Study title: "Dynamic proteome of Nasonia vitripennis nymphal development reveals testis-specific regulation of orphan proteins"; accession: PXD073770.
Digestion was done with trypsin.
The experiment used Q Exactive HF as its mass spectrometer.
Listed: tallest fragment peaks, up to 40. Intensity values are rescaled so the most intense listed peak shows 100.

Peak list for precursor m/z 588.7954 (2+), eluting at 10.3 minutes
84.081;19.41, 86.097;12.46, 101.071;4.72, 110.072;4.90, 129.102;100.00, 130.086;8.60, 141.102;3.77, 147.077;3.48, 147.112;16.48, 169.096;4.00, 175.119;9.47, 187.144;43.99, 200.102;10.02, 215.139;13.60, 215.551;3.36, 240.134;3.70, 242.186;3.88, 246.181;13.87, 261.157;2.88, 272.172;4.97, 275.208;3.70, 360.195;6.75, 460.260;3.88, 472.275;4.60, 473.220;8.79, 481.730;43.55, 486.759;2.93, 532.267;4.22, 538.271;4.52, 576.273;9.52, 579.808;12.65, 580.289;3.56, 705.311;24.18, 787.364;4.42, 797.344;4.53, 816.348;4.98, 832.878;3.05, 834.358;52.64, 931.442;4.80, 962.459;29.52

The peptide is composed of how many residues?
10 residues long.

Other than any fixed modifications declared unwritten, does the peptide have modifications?
Negative.

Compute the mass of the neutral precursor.
Applying (m/z − 1.00728) × 2 yields 1175.576 Da.

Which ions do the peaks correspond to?
| m/z | ion |
|---|---|
| 175.119 | y1 +R |
| 360.195 | y3 +NA |
| 576.273 | y5 +TD |
| 705.311 | y6 +E |
| 834.358 | y7 +E |
| 962.459 | y8 +K |
| 481.730 | y8²⁺ |
| 538.271 | y9²⁺ +L |
| 215.139 | b2 +TL |
| 472.275 | b4 +KE |
| 931.442 | b8 |
| 816.348 | y7-H2O |
| 473.220 | y8-NH3²⁺ |
| 187.144 | a2 |
| 580.289 | precursor-NH3²⁺ |
| 242.186 | LK internal |
| 84.081 | immonium K-NH3 |
| 86.097 | immonium L/I |

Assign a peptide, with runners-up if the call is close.
TLKEETDNAR, probability 0.99

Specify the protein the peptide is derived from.
Nucleosome-remodeling factor subunit NURF301 (A0A7M7TAX7), residues 664 to 673; the same sequence is also encoded elsewhere (other genes: 4).

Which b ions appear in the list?
b2, b4 and b8.